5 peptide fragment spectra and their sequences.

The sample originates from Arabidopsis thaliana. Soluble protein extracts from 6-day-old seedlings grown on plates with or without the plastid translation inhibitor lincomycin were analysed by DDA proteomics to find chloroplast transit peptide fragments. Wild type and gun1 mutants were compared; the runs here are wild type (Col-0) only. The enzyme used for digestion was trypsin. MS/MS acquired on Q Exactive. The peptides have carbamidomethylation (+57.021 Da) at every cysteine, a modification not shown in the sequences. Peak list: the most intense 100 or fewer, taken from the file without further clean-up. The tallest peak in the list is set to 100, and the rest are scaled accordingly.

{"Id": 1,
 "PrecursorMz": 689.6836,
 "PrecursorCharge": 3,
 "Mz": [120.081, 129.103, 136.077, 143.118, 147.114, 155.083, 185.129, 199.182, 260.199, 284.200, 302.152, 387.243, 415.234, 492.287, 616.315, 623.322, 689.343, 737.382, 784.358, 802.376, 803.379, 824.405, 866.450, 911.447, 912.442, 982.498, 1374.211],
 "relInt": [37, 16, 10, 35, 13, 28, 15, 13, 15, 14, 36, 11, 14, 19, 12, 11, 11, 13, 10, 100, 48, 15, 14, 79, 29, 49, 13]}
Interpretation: AVPGFLGGSADLASSNMTMLK (good)
Bond coverage: 7 of 20
Fragment ions:
120.08 Imm-F
129.10 y1-H2O
143.12 a2
147.11 y1
155.08 int. PG
185.13 int. LA
260.20 y2
302.15 int. PGF
415.23 int. PGFL
492.29 y4
623.32 y5
737.38 y6
824.41 y7
911.45 y8

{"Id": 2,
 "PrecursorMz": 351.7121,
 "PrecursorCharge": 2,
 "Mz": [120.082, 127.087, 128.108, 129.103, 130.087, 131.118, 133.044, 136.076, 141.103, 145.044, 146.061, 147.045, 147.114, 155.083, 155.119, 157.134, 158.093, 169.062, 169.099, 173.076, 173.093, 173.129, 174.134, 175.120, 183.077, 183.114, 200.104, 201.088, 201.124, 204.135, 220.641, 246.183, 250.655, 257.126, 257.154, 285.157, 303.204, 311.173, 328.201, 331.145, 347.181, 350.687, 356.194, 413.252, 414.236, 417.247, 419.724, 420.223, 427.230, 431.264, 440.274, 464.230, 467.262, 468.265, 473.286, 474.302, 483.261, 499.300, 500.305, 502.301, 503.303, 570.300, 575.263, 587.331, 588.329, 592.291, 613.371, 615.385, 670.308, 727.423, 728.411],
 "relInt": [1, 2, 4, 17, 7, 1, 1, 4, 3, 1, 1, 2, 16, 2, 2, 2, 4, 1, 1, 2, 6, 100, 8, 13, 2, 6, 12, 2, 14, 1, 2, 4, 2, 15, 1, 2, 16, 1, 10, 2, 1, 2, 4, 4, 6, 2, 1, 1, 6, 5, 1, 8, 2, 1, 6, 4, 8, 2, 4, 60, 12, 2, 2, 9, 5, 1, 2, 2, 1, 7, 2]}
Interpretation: SLAQGVK (firm)
Bond coverage: 6 of 6
Fragment ions:
129.10 y1-H2O
130.09 y1-NH3
147.11 y1
173.13 a2
174.13 a2 M+1
183.11 b2-H2O
200.10 int. AQ
201.12 b2
246.18 y2
257.13 int. AQG
285.16 int. QGV
303.20 y3
356.19 int. AQGV
413.25 y4-H2O
414.24 y4-NH3
431.26 y4
502.30 y5
503.30 y5 M+1
615.39 y6

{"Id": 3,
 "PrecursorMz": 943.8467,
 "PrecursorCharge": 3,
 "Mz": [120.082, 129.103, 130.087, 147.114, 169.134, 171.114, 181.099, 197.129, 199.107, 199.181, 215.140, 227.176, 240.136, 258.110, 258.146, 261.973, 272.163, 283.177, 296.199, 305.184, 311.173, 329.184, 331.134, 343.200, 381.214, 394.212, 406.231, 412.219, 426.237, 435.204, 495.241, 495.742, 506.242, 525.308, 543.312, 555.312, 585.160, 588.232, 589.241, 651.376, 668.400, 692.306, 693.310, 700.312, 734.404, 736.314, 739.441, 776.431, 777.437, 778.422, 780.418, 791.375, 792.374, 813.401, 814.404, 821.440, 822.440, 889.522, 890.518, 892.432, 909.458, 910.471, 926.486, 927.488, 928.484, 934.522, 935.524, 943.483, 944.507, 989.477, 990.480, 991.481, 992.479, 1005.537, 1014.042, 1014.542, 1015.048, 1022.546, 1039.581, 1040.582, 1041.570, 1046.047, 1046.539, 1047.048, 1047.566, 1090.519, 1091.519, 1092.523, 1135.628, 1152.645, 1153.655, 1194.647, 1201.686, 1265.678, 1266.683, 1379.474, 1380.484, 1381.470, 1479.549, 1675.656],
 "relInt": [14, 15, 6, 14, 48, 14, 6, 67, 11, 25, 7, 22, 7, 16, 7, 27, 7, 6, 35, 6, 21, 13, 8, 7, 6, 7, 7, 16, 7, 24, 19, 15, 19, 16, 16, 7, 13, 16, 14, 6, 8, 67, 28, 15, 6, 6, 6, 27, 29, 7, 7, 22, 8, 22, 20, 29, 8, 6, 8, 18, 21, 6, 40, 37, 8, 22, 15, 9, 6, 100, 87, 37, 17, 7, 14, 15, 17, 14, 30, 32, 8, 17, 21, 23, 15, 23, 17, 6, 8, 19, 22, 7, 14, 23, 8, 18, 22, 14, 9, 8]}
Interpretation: VASAITPVPGGVGPM[Oxidation]TIAM[Oxidation]LLSNTLTSAK (firm)
Bond coverage: 13 of 28
Fragment ions:
129.10 y1-H2O
130.09 y1-NH3
147.11 y1
171.11 b2
240.14 b3-H2O
258.15 b3
305.18 y3
311.17 b4-H2O
329.18 b4
406.23 y4
525.31 b6-H2O
543.31 b6
734.40 y7
739.44 b8
821.44 y8
822.44 y8 M+1
934.52 y9
935.52 y9 M+1
1046.05 y21 2+
1194.65 y11
1201.69 y12-CH4SO
1265.68 y12
1266.68 y12 M+1

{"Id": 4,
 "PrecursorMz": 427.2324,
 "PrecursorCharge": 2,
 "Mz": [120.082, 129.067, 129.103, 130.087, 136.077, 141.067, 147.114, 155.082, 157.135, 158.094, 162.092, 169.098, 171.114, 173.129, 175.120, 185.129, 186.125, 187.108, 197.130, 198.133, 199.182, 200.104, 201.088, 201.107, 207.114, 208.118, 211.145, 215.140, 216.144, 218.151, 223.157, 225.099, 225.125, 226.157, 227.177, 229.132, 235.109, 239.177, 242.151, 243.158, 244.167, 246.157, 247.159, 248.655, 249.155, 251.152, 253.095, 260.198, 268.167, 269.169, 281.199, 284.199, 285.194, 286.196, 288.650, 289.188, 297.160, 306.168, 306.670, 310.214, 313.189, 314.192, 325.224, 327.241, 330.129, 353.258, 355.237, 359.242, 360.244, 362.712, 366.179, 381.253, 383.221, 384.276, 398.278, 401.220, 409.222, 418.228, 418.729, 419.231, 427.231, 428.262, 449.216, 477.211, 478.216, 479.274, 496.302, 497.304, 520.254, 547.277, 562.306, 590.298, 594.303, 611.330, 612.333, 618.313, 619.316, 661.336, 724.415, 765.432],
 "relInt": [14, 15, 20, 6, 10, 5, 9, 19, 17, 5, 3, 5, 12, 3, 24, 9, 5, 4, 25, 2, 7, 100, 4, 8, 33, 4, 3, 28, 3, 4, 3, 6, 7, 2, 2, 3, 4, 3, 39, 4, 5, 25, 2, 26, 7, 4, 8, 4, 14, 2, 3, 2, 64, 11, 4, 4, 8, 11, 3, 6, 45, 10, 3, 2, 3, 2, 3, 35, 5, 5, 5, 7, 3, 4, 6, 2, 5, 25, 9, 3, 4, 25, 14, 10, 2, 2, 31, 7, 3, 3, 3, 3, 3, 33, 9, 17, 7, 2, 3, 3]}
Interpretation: ELDHLAR (firm)
Bond coverage: 6 of 6
Fragment ions:
158.09 y1-NH3
175.12 y1
215.14 a2
216.14 a2 M+1
225.13 b2-H2O
229.13 y2-NH3
246.16 y2
247.16 y2 M+1
248.66 y4 2+
249.16 y4 2+ M+1
297.16 y5-H2O 2+
306.17 y5 2+
306.67 y5 2+ M+1
359.24 y3
360.24 y3 M+1
362.71 y6 2+
366.18 int. LDH
418.23 precursor-H2O 2+
418.73 precursor-H2O 2+ M+1
419.23 precursor-H2O 2+ M+2
427.23 precursor 2+
477.21 b4-H2O
478.22 b4-H2O M+1
479.27 y4-NH3
496.30 y4
497.30 y4 M+1
590.30 b5-H2O
594.30 y5-NH3
611.33 y5
612.33 y5 M+1
661.34 b6-H2O
724.42 y6

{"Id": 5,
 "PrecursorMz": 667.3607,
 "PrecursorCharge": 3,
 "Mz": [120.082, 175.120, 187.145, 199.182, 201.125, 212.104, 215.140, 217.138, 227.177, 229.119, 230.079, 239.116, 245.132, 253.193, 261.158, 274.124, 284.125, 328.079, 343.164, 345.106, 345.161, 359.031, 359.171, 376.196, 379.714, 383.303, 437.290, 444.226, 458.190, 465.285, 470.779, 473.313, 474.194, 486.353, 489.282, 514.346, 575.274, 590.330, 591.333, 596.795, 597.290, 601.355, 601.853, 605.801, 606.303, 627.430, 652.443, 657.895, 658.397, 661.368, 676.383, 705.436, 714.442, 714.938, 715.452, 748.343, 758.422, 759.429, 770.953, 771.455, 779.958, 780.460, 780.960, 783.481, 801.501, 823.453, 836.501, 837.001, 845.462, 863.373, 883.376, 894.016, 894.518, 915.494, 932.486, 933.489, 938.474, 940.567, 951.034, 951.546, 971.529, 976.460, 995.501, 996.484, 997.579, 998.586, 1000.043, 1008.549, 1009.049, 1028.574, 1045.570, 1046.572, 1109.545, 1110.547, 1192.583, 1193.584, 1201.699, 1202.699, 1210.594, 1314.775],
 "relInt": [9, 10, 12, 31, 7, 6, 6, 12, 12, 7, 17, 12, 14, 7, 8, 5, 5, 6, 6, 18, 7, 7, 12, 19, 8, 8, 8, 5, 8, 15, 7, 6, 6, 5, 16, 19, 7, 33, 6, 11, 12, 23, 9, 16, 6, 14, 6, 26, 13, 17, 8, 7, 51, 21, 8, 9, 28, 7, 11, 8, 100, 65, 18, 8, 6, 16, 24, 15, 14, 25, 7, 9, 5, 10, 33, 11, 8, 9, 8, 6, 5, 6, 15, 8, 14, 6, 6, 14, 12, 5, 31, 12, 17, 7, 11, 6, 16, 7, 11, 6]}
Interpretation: LCAVMLDTVGPELQVINK (good)
Bond coverage: 8 of 17
Fragment ions:
261.16 y2
274.12 b2
345.16 b3
444.23 b4
470.78 y8 2+
473.31 y4
575.27 b5
661.37 precursor-H2O 3+
940.57 y8
997.58 y9
998.59 y9 M+1